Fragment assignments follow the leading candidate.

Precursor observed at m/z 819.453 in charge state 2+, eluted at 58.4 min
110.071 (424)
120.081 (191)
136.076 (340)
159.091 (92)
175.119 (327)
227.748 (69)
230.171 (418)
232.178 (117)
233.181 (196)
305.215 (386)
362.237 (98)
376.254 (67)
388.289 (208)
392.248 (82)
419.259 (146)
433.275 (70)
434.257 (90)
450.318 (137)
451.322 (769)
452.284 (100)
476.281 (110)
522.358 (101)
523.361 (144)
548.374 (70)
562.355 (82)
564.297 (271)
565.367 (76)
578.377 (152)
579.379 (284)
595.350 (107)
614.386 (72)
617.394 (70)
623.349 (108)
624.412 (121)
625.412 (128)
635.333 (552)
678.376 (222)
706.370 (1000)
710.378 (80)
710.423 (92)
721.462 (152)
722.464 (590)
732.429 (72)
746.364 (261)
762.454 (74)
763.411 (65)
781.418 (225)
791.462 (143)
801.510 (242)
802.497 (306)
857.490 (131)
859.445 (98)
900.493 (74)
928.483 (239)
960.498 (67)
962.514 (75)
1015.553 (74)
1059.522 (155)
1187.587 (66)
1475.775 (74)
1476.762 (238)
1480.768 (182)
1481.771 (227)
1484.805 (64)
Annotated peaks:
451.32	y1+
305.22	tag ion
579.38	y2+
928.48	b6+
781.42	b5+
120.08	Imm-F
1059.52	b7+
857.49	y4+
476.28	b2+
623.35	b3+
595.35	a3+
362.24	b1+
710.42	y3+
562.36	y2-NH3+
710.38	b4+
900.49	a6+
1015.55	y6+
1187.59	b8+
763.41	b5-H2O+
Proposed peptide: [TMTpro]-GNFSAFMQK[TMTpro]
Posterior probability: 99%
Alternative assignments: none in contention
PTMs: a TMTpro tag on the N-terminus and a TMTpro tag on K9; Theoretical neutral mass: 1636.8892 Da; Matched intensity: 28%; Backbone bonds with an ion: 8 of 8; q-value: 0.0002; Source protein: Glutamine--fructose-6-phosphate aminotransferase [isomerizing] 2 (GFPT2, O94808); Residues: 320-328; Protein's organism: Homo sapiens; Measured neutral mass: 1636.891 Da

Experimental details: The sample under study is from Homo sapiens. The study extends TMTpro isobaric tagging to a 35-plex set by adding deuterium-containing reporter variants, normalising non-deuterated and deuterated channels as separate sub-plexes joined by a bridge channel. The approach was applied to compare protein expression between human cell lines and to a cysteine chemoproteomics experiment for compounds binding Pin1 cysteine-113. Sample conditions: material: cells. Digestion was done with trypsin. Peptides were fragmented with HCD.